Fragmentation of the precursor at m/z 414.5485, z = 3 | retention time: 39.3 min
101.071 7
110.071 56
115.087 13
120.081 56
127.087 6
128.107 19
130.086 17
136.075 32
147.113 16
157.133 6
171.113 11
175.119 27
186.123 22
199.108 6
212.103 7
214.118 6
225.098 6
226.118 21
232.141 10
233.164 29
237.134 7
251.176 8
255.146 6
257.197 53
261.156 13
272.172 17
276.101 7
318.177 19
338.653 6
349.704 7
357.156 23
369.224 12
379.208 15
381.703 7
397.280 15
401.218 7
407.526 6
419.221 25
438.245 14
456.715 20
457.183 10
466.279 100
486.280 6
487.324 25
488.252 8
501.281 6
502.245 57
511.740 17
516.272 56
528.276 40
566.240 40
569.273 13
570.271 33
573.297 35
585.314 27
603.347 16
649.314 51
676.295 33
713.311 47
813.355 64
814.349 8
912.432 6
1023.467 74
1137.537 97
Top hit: HSTMLVGPTGGGK (confidence 99%)
Mods: none
Molecular formula: C52H88N16O17S
Error: +0.2 ppm
Explained intensity: 21%
Bonds covered: 9 of 12
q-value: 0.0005
From protein: Dynein-1, subspecies f (Dhc98D, Q9VAV5)
Protein positions: 2651-2663
Species: Drosophila melanogaster
Precursor neutral mass: 1240.624 Da
Order not shown by the fragments: H1-S2, T3-M4
Identified fragments: 110.071 [H immonium]; 130.086 [y1-NH3+]; 147.113 [y1+]; 186.123 [y2-H2O+]; 225.098 [b2+]; 261.156 [y3+]; 318.177 [y4+]; 401.218 [y5-H2O+]; 419.221 [y5+]; 457.183 [b4+]; 516.272 [y6+]; 570.271 [b5+]; 573.297 [y7+]
Likely also present: TPQVHC[Carbamidomethyl]HFGR (3+, m/z 413.53): 175.119 [y1+]; 199.108 [b2+]; 232.141 [y2+]; 379.208 [y3+]; 676.295 [y5+]; 813.355 [y6+]; 1137.537 [y9+]

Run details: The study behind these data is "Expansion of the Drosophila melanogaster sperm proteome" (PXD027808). The sample originates from Drosophila melanogaster. Sample conditions: strain: w1118; material: sperm from seminal vesicles; time: 7 days old; medium: cornmeal medium. enzyme=trypsin. Mass spectrometer: Q Exactive.